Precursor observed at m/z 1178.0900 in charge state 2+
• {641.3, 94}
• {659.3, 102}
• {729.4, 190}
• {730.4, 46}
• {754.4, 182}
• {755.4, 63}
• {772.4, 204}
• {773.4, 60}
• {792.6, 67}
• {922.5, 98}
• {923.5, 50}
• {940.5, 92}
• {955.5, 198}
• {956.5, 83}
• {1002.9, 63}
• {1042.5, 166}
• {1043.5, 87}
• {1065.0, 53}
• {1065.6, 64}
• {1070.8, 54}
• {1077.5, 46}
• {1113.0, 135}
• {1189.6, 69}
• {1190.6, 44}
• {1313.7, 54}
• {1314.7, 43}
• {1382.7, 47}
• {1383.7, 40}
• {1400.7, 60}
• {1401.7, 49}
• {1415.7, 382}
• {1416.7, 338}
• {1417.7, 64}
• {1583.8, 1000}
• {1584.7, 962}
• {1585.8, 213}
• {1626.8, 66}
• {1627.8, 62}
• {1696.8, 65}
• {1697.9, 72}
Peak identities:
1583.8	y15
1584.7	y15 isotope
1415.7	y13
1416.7	y13 isotope
772.4	b7
955.5	y9
729.4	y7
754.4	b7-H2O
1042.5	y10
659.3	b6
922.5	b9-H2O
641.3	b6-H2O
940.5	b9
1043.5	y10 isotope
956.5	y9 isotope
1697.9	y16 isotope
1189.6	y11
792.6	y15++
1626.8	b15
1696.8	y16
1627.8	b15 isotope
773.4	b7 isotope
1400.7	b13
1313.7	b12
1065.0	y20++
1401.7	b13 isotope
1382.7	b13-H2O
730.4	y7 isotope
1190.6	y11 isotope
1314.7	b12 isotope
Proposed sequence: ILSDETLPAPEFSPEPESGRAL
Confidence in the match: 0.90
Mods: none; Calculated monoisotopic mass: 2354.1642 Da; From protein: Alpha-1B-glycoprotein (A1BG, P04217); Position in protein: 300-321

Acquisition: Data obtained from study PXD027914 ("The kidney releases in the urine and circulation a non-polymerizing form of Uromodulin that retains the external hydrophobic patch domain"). The sample originates from Homo sapiens. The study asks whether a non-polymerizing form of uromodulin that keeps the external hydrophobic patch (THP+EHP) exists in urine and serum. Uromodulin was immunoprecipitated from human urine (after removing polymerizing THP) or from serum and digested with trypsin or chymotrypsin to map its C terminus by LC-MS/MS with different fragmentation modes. Conditions of this sample: method: Orbitrap Fusion Lumos, chymotrypsin digest, CID. Cleaved with chymotrypsin. MS2 fragmentation method: CID. The fragment scans are low resolution (about ±0.5 m/z).